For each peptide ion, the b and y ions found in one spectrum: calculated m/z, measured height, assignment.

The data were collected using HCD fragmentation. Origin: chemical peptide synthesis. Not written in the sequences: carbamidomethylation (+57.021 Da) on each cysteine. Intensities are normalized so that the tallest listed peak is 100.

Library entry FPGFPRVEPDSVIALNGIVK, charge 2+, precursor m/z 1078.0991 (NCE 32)
(898.970 100.00%) "b17++"; (756.896 94.68%) "b14++"; (246.181 90.67%) "y2"; (664.835 90.67%) "b12++"; (416.287 77.34%) "y4"; (1142.563 64.01%) "b10"; (1328.663 64.01%) "b12"; (1441.747 62.65%) "b13"
(530.330 60.01%) "y5"; (721.377 60.01%) "b13++"; (1512.785 57.32%) "b14"; (930.483 52.00%) "b8"; (714.451 50.68%) "y7"; (147.113 45.34%) "y1"; (643.414 41.33%) "y6"; (956.039 39.99%) "y18++"
(1625.869 34.67%) "b15"; (615.301 28.00%) "b11++"; (1013.635 28.00%) "y10"; (359.265 25.34%) "y3"; (302.150 22.67%) "b3"; (1005.046 21.34%) "b19++"; (1229.595 21.34%) "b11"; (1911.070 21.34%) "y18"
(813.438 20.00%) "b15++"; (870.459 20.00%) "b16++"; (1739.911 20.00%) "b16"; (1225.715 18.66%) "y12"; (827.535 16.00%) "y8"; (245.128 12.00%) "b2"; (449.218 12.00%) "b4"; (1796.933 12.00%) "b17"
(1910.017 12.00%) "b18"; (702.372 10.67%) "b6"; (955.512 9.33%) "b18++"; (801.441 8.00%) "b7"

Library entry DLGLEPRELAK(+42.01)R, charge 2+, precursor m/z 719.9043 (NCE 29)
(662.391 100.00%) "y11++"; (456.275 42.99%) "y7++"; (175.119 7.00%) "y1"; (286.140 6.00%) "b3"; (1023.547 6.00%) "b9"; (1264.690 6.00%) "b11"; (605.849 5.00%) "y10++"; (399.224 3.00%) "b4"
(529.346 3.00%) "y4"; (229.118 2.00%) "b2"; (528.266 2.00%) "b5"; (658.388 2.00%) "y5"; (910.463 2.00%) "b8"; (1094.584 2.00%) "b10"; (512.277 1.00%) "b9++"

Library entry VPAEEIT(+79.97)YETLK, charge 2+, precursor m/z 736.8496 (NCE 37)
(147.113 100.00%) "y1"; (197.128 98.00%) "b2"; (361.245 62.01%) "y3"; (653.350 54.00%) "y5"; (260.197 50.00%) "y2"; (490.287 42.99%) "y4"; (1276.571 31.01%) "y10"; (268.166 30.00%) "b3"
(526.251 23.00%) "b5"; (397.208 15.00%) "b4"; (687.315 14.00%) "y11++"

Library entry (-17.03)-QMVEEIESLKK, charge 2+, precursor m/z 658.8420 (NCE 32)
(846.493 100.00%) "y7"; (975.536 97.02%) "y8"; (717.451 79.98%) "y6"; (604.366 73.00%) "y5"; (342.148 72.02%) "b3"; (475.324 46.00%) "y4"; (471.191 39.99%) "b4"; (600.233 37.99%) "b5"
(275.208 34.01%) "y2"; (537.806 34.01%) "y9++"; (147.113 28.00%) "y1"; (488.271 24.00%) "y8++"; (713.317 14.00%) "b6"; (243.080 12.00%) "b2"; (1074.604 12.00%) "y9"; (388.292 10.00%) "y3"
(1042.476 2.00%) "b9"

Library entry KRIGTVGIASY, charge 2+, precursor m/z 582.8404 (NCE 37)
(182.081 100.00%) "y1"; (712.446 100.00%) "b7"; (269.113 89.01%) "y2"; (825.531 50.00%) "b8"; (896.568 42.99%) "b9"; (655.425 15.00%) "b6"; (356.727 12.00%) "b7++"; (413.269 11.00%) "b8++"
(983.600 7.00%) "b10"; (285.203 6.00%) "b2"; (448.787 5.00%) "b9++"; (556.357 5.00%) "b5"; (340.150 4.00%) "y3"; (455.309 3.00%) "b4"; (398.287 2.00%) "b3"; (492.303 2.00%) "b10++"
(1036.579 2.00%) "y10"

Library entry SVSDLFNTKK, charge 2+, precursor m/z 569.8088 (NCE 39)
(952.510 100.00%) "y8"; (187.108 75.00%) "b2"; (637.367 45.00%) "y5"; (750.451 37.99%) "y6"; (490.298 36.01%) "y4"; (376.255 28.00%) "y3"; (275.208 24.00%) "y2"; (865.478 18.99%) "y7"
(147.113 13.00%) "y1"; (389.167 7.00%) "b4"; (274.140 6.00%) "b3"; (375.729 6.00%) "y6++"; (476.759 4.00%) "y8++"; (433.243 2.00%) "y7++"

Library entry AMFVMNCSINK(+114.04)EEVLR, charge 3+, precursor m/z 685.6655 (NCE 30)
(803.887 100.00%) "y12++"; (203.085 72.02%) "b2"; (1001.537 64.01%) "y7"; (738.367 62.01%) "y11++"; (350.153 46.00%) "b3"; (645.357 45.00%) "y5"; (681.346 41.99%) "y10++"; (926.956 39.99%) "y14++"
(853.422 37.99%) "y13++"; (175.119 33.01%) "y1"; (1201.654 32.01%) "y9"; (516.314 31.01%) "y4"; (887.495 24.00%) "y6"; (288.203 23.00%) "y2"; (1114.621 21.00%) "y8"; (387.271 17.00%) "y3"
(449.222 13.00%) "b4"; (501.272 12.00%) "y7++"; (1361.684 12.00%) "y10"; (1475.727 10.00%) "y11"; (557.814 4.00%) "y8++"; (601.330 4.00%) "y9++"; (444.251 3.00%) "y6++"

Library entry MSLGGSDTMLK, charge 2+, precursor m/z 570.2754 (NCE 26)
(808.387 100.00%) "y8"; (921.471 52.98%) "y9"; (219.080 36.01%) "b2"; (1008.503 36.01%) "y10"; (751.365 23.00%) "y7"; (461.239 21.00%) "y9++"; (147.113 8.00%) "y1"; (694.344 6.00%) "y6"
(332.164 4.00%) "b3"; (492.285 4.00%) "y4"; (504.755 4.00%) "y10++"; (260.197 3.00%) "y2"; (389.185 3.00%) "b4"; (607.312 1.00%) "y5"

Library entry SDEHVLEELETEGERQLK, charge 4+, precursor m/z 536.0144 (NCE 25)
(545.280 100.00%) "y9++"; (601.822 59.67%) "y10++"; (941.427 56.45%) "b16++"; (666.344 50.00%) "y11++"; (480.759 41.94%) "y8++"; (939.405 37.08%) "b8"; (730.865 33.86%) "y12++"; (685.339 22.58%) "y17+++"
(681.320 20.97%) "b6"; (568.236 17.74%) "b5"; (810.363 17.74%) "b7"; (401.551 14.51%) "y10+++"; (646.997 14.51%) "y16+++"; (470.206 12.90%) "b8++"; (203.066 8.06%) "b2"; (405.685 8.06%) "b7++"
(430.235 8.06%) "y7++"; (787.407 8.06%) "y13++"; (469.168 6.45%) "b4"; (341.164 4.84%) "b6++"; (526.748 4.84%) "b9++"; (603.983 4.84%) "y15+++"; (836.941 4.84%) "y14++"; (365.714 3.23%) "y6++"
(147.113 1.61%) "y1"

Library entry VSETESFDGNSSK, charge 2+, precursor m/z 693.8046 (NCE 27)
(841.369 100.00%) "y8"; (1071.459 68.99%) "y10"; (970.411 52.98%) "y9"; (754.337 39.99%) "y7"; (607.268 37.99%) "y6"; (187.108 35.01%) "b2"; (492.241 30.00%) "y5"; (1200.501 29.00%) "y11"
(1287.534 27.00%) "y12"; (417.198 15.00%) "b4"; (321.177 11.00%) "y3"; (316.150 9.00%) "b3"; (644.270 9.00%) "y12++"; (952.389 8.00%) "b9"; (234.145 7.00%) "y2"; (546.241 7.00%) "b5"
(147.113 6.00%) "y1"; (536.233 6.00%) "y10++"; (435.220 4.00%) "y4"; (600.754 4.00%) "y11++"; (633.273 3.00%) "b6"; (895.368 2.00%) "b8"; (485.709 1.00%) "y9++"

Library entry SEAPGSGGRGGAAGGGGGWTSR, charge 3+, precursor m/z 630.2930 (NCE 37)
(752.854 100.00%) "y18++"; (801.380 99.02%) "y19++"; (217.082 54.98%) "b2"; (724.343 30.00%) "y17++"; (836.899 20.00%) "y20++"; (680.827 15.00%) "y16++"; (834.385 15.00%) "y9"; (777.364 8.00%) "y8"
(1090.502 8.00%) "y13"; (175.119 7.00%) "y1"; (288.119 7.00%) "b3"; (363.199 7.00%) "y3"; (606.299 7.00%) "y5"; (720.342 7.00%) "y7"; (663.321 6.00%) "y6"; (905.422 6.00%) "y10"
(262.151 3.00%) "y2"; (549.278 3.00%) "y4"; (652.316 3.00%) "y15++"; (976.460 2.00%) "y11"; (1033.481 2.00%) "y12"; (670.801 1.00%) "b18++"